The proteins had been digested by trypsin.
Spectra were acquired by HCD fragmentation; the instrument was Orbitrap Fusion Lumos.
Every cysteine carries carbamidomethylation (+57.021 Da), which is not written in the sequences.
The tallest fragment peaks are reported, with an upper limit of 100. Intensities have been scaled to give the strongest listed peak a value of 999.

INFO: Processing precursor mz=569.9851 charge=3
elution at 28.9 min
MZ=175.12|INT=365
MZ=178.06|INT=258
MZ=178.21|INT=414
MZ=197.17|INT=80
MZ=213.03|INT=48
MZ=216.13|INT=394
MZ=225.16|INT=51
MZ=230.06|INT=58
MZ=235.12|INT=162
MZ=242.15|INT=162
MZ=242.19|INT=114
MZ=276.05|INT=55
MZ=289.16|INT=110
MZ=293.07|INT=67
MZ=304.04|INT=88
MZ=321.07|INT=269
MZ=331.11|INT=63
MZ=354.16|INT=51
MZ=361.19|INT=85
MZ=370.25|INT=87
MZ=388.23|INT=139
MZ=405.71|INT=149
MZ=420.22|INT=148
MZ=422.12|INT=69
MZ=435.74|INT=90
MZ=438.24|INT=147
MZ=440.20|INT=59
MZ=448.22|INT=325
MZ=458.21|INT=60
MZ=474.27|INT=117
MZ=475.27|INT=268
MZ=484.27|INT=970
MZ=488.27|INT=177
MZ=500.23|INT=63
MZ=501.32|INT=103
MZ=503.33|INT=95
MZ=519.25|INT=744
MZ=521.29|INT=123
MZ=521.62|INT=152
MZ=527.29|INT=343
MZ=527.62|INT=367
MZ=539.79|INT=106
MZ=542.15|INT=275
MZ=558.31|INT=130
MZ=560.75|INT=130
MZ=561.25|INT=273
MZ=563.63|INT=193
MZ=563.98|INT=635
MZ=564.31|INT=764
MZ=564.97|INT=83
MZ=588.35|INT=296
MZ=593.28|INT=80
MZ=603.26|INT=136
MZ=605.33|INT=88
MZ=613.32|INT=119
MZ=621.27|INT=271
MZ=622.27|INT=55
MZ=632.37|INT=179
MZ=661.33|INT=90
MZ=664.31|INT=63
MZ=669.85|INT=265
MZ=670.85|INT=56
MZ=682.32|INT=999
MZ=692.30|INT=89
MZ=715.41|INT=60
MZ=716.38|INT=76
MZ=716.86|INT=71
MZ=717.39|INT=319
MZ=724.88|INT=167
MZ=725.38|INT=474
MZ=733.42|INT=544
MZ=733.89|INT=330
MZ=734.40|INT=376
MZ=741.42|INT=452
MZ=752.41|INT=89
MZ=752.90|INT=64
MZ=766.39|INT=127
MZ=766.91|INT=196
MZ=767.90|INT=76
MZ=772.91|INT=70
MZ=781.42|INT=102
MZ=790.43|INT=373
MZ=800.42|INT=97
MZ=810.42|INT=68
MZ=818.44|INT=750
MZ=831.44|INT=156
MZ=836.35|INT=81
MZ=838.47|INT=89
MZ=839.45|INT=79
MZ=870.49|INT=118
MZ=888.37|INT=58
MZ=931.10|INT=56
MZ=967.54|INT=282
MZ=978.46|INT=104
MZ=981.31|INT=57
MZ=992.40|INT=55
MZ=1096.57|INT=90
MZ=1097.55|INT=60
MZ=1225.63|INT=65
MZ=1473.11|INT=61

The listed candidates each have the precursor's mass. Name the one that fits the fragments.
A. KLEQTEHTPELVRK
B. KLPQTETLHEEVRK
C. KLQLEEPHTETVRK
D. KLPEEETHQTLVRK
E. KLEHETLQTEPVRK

C

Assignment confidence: 99%
Identified fragments: [(225.16, "b2-NH3"), (242.19, "b2"), (370.25, "b3"), (435.74, "y7 2+"), (475.27, "y8-H2O 2+"), (484.27, "y8 2+"), (488.27, "b8 2+"), (500.23, "internal QLEE"), (503.33, "y4"), (527.29, "y13 3+"), (527.62, "y13 3+ M+1"), (539.79, "y9-H2O 2+"), (563.98, "prec-H2O 3+"), (564.31, "prec-NH3 3+"), (613.32, "y10 2+"), (632.37, "y5"), (669.85, "y11 2+"), (715.41, "y6-H2O"), (724.88, "y12-H2O 2+"), (725.38, "y12-NH3 2+"), (733.42, "y6"), (733.89, "y12 2+"), (741.42, "b6"), (772.91, "b13-NH3 2+"), (781.42, "b13 2+"), (790.43, "y13 2+"), (838.47, "b7"), (870.49, "y7"), (967.54, "y8"), (1096.57, "y9"), (1225.63, "y10")]
Further peaks fit a co-eluting peptide: CCTESLVNR [z=2] - y1 175.12, y2 289.16, b2 321.07, y3 388.23, b3 422.12, y4 501.32, y5 588.35, y6 717.39, y7 818.44